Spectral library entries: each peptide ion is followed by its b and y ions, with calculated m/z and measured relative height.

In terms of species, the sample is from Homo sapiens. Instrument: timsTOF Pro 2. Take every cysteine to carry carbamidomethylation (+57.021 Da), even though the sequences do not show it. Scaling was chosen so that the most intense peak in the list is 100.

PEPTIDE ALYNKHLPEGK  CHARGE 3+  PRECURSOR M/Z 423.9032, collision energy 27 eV
204.134;43 [y2+] 333.177;100 [y3+] 404.737;18 [y7++] 430.230;98 [y4+] 461.759;79 [y8++] 543.291;35 [y9++]
543.314;16 [y5+] 680.373;7 [y6+] 727.389;7 [b6+] 808.468;7 [y7+] 840.473;49 [b7+] 922.510;27 [y8+]

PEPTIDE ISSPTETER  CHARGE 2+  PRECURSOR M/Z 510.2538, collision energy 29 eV
405.209;43 [y3+] 534.252;50 [y4+] 635.299;75 [y5+] 732.352;100 [y6+] 819.384;28 [y7+] 906.416;65 [y8+]

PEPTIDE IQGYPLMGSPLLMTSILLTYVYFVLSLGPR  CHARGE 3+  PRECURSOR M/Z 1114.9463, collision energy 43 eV
329.193;100 [y3+] 442.277;66 [y4+] 462.235;60 [b4+] 529.309;47 [y5+] 642.393;30 [y6+] 803.412;69 [b7+]
888.530;66 [y8+] 921.032;73 [y16++] 947.466;40 [b9+] 1051.594;57 [y9+] 1150.662;51 [y10+] 1157.602;34 [b11+]
1414.773;39 [y12+] 1441.302;36 [y26++] 1502.775;17 [b14+]

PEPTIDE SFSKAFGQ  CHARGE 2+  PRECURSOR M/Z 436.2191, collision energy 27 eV
204.098;32 [y2+] 322.140;50 [b3+] 351.166;19 [y3+] 422.203;35 [y4+] 521.272;10 [b5+] 550.298;68 [y5+]
637.330;100 [y6+] 668.340;48 [b6+] 725.362;23 [b7+] 784.399;28 [y7+]

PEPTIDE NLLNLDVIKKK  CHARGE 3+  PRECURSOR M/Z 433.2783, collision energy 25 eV
228.134;42 [b2+] 275.208;58 [y2+] 308.231;96 [y5++] 341.218;39 [b3+] 365.745;100 [y6++] 403.303;13 [y3+]
479.308;99 [y8++] 516.387;87 [y4+] 535.850;36 [y9++] 568.345;84 [b5+] 615.455;39 [y5+] 730.482;65 [y6+]
843.566;13 [y7+] 957.609;35 [y8+]

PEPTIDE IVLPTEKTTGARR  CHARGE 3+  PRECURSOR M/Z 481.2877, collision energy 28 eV
213.160;11 [b2+] 331.191;26 [y6++] 395.238;19 [y7++] 459.279;20 [y4+] 459.759;23 [y8++] 510.283;43 [y9++]
558.810;100 [y10++] 560.326;18 [y5+] 615.352;56 [y11++] 661.374;4 [y6+] 664.886;13 [y12++] 789.469;9 [y7+]
1019.559;11 [y9+] 1116.612;19 [y10+]

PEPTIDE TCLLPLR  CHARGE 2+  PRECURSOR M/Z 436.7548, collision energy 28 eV
288.203;49 [y2+] 375.170;70 [b3+] 488.254;41 [b4+] 611.424;100 [y5+] 771.455;42 [y6+]

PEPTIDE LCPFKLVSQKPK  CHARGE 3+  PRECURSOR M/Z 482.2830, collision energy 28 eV
244.166;37 [y2+] 274.122;100 [b2+] 343.713;55 [y6++] 372.261;32 [y3+] 537.837;17 [y9++] 586.364;76 [y10++]
587.351;63 [y5+] 646.338;14 [b5+] 666.379;36 [y11++] 686.420;87 [y6+] 799.504;15 [y7+] 927.599;13 [y8+]
1073.581;46 [b9+] 1074.667;38 [y9+]

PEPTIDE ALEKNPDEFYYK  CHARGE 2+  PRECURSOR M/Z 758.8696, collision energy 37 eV
310.176;93 [y2+] 442.266;56 [b4+] 473.239;49 [y3+] 556.309;70 [b5+] 620.308;86 [y4+] 653.362;81 [b6+]
749.350;72 [y5+] 897.431;35 [b8+] 961.430;98 [y7+] 1044.500;44 [b9+] 1075.473;79 [y8+] 1203.568;21 [y9+]
1207.563;100 [b10+] 1332.611;18 [y10+]

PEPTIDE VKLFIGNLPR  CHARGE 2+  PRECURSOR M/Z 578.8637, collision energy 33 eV
228.171;38 [b2+] 341.255;9 [b3+] 385.256;10 [y3+] 556.320;49 [y5+] 601.407;22 [b5+] 658.429;18 [b6+]
669.404;31 [y6+] 816.473;100 [y7+] 929.557;55 [y8+]

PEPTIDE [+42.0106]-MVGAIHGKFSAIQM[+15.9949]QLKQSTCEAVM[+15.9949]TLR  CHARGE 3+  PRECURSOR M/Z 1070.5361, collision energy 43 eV
498.236;37 [y8++] 514.269;97 [b5+] 835.434;100 [y7+] 885.955;17 [b16++] 1070.532;92 [y18++] 1070.545;97 [b10+]
1252.608;49 [b22++] 1254.666;39 [b12+] 1348.669;51 [y23++] 1440.730;20 [y25++] 1657.819;46 [b15+]

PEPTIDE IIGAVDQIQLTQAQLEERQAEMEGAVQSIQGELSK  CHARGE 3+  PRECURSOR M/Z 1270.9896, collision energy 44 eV
284.197;92 [b3+] 347.229;68 [y3+] 355.234;46 [b4+] 454.302;40 [b5+] 533.293;44 [y5+] 569.329;27 [b6+]
661.352;100 [y6+] 697.388;13 [b7+] 810.472;25 [b8+] 861.468;12 [y8+] 902.941;28 [y17++] 989.526;42 [y9+]
1045.513;13 [y19++] 1051.615;36 [b10+] 1103.595;28 [b20++] 1152.662;35 [b11+] 1159.632;31 [y11+] 1168.116;28 [b21++]
1216.653;25 [y12+] 1230.605;25 [y22++] 1233.636;24 [b22++] 1266.124;35 [y23++] 1280.721;58 [b12+] 1298.158;46 [b23++]
1326.669;44 [b24++] 1330.153;52 [y24++] 1345.696;14 [y13+] 1362.187;12 [b25++] 1380.677;29 [y25++] 1411.721;47 [b26++]
1437.219;68 [y26++] 1475.751;15 [b27++] 1479.817;31 [b14+] 1501.248;52 [y27++] 1557.790;12 [y28++] 1605.779;48 [y15+]
1621.820;36 [y29++] 1639.838;32 [b30++] 1676.816;13 [y16+] 1679.333;71 [y30++]

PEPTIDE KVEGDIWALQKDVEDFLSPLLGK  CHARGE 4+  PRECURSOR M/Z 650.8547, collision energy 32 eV
317.218;26 [y3+] 527.355;23 [y5+] 614.387;100 [y6+] 642.346;47 [b6+] 692.367;14 [b12++] 727.471;60 [y7+]
741.901;11 [b13++] 806.422;12 [b14++] 828.425;12 [b7+] 863.936;51 [b15++] 874.540;13 [y8+] 899.462;85 [b8+]
989.567;11 [y9+] 994.012;44 [b17++]